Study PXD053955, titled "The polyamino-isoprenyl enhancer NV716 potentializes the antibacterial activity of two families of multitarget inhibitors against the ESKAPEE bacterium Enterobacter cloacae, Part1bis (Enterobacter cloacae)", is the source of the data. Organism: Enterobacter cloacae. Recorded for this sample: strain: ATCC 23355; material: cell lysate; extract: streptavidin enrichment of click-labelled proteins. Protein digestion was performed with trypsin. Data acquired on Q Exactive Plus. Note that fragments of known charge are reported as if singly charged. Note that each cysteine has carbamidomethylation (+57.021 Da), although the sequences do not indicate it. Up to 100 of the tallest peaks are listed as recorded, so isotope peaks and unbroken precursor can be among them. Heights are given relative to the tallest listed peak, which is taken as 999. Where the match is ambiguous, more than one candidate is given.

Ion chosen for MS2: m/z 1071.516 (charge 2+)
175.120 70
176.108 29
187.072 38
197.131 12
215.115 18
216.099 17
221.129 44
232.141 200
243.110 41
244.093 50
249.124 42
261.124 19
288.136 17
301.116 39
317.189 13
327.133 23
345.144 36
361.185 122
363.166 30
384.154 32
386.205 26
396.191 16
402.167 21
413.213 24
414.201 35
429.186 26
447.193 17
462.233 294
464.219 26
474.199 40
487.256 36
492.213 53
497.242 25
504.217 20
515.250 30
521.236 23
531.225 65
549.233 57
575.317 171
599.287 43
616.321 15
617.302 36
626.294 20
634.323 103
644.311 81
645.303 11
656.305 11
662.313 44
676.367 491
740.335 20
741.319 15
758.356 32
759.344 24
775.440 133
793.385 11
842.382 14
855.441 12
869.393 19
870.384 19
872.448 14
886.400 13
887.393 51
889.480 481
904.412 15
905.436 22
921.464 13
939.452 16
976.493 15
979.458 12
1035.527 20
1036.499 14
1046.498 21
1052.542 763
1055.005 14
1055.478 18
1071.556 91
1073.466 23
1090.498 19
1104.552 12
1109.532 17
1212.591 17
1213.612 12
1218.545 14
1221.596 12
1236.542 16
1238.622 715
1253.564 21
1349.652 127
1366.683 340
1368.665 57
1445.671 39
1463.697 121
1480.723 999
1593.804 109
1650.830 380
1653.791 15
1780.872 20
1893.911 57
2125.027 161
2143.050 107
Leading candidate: FTGGEGINQWYNVTLTEGR
How sure: 0.99
Alternative assignments: none
Formula: C95H140N26O31; Theoretical neutral mass: 2141.0178 Da; Bond coverage: 16 of 18; Measured neutral mass: 2141.017 Da; Order not fixed by the main ion series: F1-T2
Fragment matches: 175.120 y1, 232.141 y2, 361.185 y3, 462.233 y4, 575.317 y5, 676.367 y6, 775.440 y7, 889.480 y8, 1052.542 y9, 1238.622 y10, 1366.683 y11, 1480.723 y12, 1593.804 y13, 1650.830 y14, 1893.911 y17, 249.124 b2, 363.166 b4, 492.213 b5, 549.233 b6, 662.313 b7, 904.412 b9, 1090.498 b10, 1253.564 b11, 215.115 y2-17, 872.448 y8-17, 1035.527 y9-17, 1221.596 y10-17, 1349.652 y11-17, 1463.697 y12-17, 288.136 b3-18, 474.199 b5-18, 531.225 b6-18, 644.311 b7-18, 758.356 b8-18, 886.400 b9-18, 887.393 b9-17, 1073.466 b10-17, 1236.542 b11-17, 221.129 a2, 464.219 a5, 521.236 a6, 634.323 a7, 187.072 GE internal, 216.099 TGG internal, 243.110 NQ internal, 244.093 GGE internal, 301.116 GGEG internal, 345.144 TGGE internal, 413.213 GINQ internal, 414.201 EGIN internal